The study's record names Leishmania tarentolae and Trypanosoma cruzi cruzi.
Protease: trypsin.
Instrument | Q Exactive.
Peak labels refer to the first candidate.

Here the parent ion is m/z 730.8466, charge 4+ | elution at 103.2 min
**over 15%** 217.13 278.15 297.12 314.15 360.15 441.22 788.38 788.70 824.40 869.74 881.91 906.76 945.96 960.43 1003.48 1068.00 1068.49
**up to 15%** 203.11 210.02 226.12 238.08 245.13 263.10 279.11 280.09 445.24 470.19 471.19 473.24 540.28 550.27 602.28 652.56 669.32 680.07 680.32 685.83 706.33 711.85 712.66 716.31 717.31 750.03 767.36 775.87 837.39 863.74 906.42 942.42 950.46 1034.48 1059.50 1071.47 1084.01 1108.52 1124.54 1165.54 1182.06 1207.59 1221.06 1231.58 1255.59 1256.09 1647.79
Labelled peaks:
278.15,y2
441.22,y3
540.28,y4
669.32,y5
950.46,y8
711.85,y12(2+)
775.87,y13(2+)
1647.79,y14
824.40,y14(2+)
881.91,y15(2+)
945.96,y16(2+)
1003.48,y17(2+)
1068.00,y18(2+)
1124.54,y19(2+)
750.03,y19(3+)
1182.06,y20(2+)
788.38,y20(3+)
1255.59,y21(2+)
837.39,y21(3+)
869.74,y22(3+)
652.56,y22(4+)
314.15,b3
1034.48,b18(2+)
767.36,y13-NH3(2+)
297.12,b3-NH3
1231.58,b22-H2O(2+)
217.13,int. PF-CO
226.12,int. QP
245.13,int. PF
263.10,int. FD
360.15,int. PFD
473.24,int. PFDI
602.28,int. PFDIE
717.31,int. PFDIED
1256.09,y21(2+) 13C
Candidate sequences:
* NAQPFDIEDKDPQGMQRPSPEVYMK (confidence 99%)
Monoisotopic mass: 2919.3531 Da
Precursor mass error: +1.4 ppm
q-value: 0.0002
Observed mass: 2919.357 Da
Order not shown by the fragments: N1-Q3, G14-R17, S19-P20, M24-K25